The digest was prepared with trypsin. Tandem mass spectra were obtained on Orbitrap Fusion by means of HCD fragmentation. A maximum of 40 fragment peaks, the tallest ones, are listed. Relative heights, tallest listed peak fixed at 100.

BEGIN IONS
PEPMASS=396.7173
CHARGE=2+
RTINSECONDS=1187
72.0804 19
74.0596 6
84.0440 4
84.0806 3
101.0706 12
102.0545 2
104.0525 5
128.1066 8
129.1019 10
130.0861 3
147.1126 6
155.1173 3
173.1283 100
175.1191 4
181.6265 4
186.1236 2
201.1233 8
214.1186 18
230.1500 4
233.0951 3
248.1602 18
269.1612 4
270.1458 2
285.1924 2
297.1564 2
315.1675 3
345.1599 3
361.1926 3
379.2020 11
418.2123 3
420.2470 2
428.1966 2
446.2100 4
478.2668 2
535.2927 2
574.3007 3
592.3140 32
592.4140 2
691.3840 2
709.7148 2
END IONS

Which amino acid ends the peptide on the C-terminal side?
It is lysine (K).

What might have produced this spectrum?
TVGGVMTK, probability 99%

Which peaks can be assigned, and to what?
  147.1126 y1 +K
  248.1602 y2 +T
  379.2020 y3 +M
  478.2668 y4 +V
  535.2927 y5 +G
  592.3140 y6 +G
  691.3840 y7 +V
  201.1233 b2 +TV
  315.1675 b4 +GG
  129.1019 y1-18
  130.0861 y1-17
  361.1926 y3-18
  574.3007 y6-18
  297.1564 b4-18
  74.0596 a1
  173.1283 a2
  230.1500 a3
  214.1186 VGG internal
  233.0951 MT internal
  345.1599 GGVM internal
  72.0804 immonium V
  84.0806 immonium K-17
  104.0525 immonium M

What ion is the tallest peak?
m/z 173.1283, ion a2, the first 2 residues (TV), charge 1+, minus CO.

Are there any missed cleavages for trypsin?
Missed sites: 0.

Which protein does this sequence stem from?
Heat shock 70 kDa protein BIP1 (BIP1, Q9LKR3), residues 436 to 443; the same sequence is also encoded elsewhere (other genes: 4).

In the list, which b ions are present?
b2 and b4.